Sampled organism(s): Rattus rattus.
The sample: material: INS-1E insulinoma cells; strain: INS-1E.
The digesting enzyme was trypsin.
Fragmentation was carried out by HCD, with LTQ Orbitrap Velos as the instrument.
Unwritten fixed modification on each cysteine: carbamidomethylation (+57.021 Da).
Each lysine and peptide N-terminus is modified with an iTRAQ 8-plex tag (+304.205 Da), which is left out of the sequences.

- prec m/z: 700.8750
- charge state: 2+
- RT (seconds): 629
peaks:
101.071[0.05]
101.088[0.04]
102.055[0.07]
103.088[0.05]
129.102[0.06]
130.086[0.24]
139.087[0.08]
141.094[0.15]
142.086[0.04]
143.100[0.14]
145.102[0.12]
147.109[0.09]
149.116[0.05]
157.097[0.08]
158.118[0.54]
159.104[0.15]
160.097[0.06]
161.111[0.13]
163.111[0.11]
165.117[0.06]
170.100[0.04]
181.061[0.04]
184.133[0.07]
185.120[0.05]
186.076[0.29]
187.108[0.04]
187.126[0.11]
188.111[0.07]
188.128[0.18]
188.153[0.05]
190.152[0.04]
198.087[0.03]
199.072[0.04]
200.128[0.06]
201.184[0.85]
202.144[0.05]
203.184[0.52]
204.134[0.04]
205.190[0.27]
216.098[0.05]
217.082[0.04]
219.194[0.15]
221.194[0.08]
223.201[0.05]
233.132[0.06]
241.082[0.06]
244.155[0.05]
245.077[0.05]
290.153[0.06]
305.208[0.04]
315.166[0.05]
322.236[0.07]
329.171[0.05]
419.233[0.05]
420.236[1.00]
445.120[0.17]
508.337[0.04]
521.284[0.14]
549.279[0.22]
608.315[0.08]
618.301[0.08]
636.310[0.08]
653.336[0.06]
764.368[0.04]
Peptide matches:
  DESQEGK, 99%
Molecular formula: C44[13C]14H97N15[15N]2O22
Intensity explained: 23%
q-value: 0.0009
Residues the ladder does not order: G6-K7
Annotated peaks: 508.337 (y2) | 420.236 (b1) | 549.279 (b2) | 636.310 (b3) | 764.368 (b4) | 618.301 (b3-H2O) | 521.284 (a2) | 608.315 (a3) | 101.071 (Imm-Q) | 102.055 (Imm-E) | 305.208 (tag ion)